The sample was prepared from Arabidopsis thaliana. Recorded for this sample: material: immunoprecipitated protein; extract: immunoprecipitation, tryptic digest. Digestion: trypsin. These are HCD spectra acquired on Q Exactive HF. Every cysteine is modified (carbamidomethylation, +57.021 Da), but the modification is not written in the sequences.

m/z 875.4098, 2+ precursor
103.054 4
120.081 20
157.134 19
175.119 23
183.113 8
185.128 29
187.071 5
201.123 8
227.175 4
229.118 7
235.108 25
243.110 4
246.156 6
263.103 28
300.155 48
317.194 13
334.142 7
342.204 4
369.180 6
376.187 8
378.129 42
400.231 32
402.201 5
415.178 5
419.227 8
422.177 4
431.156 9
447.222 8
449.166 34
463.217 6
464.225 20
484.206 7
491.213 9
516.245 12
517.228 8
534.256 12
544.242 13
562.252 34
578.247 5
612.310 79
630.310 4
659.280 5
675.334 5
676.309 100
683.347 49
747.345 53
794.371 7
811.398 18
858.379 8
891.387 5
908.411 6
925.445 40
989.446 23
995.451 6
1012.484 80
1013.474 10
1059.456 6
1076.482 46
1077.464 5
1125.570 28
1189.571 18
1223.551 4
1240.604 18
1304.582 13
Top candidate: IADFNLSNQAPDM(+15.99)AAR (prob. 0.75) or another sequence or form (prob. 0.25)
Precursor neutral mass: 1748.805 Da
What each peak is: 120.081 imm. F; 157.134 a(2); 175.119 y(1); 185.128 b(2); 246.156 y(2); 300.155 b(3); 317.194 y(3); 334.142 ADF internal; 400.231 y(4)-64; 419.227 a(4); 431.156 APDM(+15.99) internal; 447.222 b(4); 464.225 y(4); 544.242 b(5)-17; 612.310 y(6)-64; 659.280 y(6)-17; 676.309 y(6); 683.347 y(7)-64; 747.345 y(7); 858.379 y(8)-17; 925.445 y(9)-64; 989.446 y(9); 1012.484 y(10)-64; 1059.456 y(10)-17; 1076.482 y(10); 1125.570 y(11)-64; 1189.571 y(11)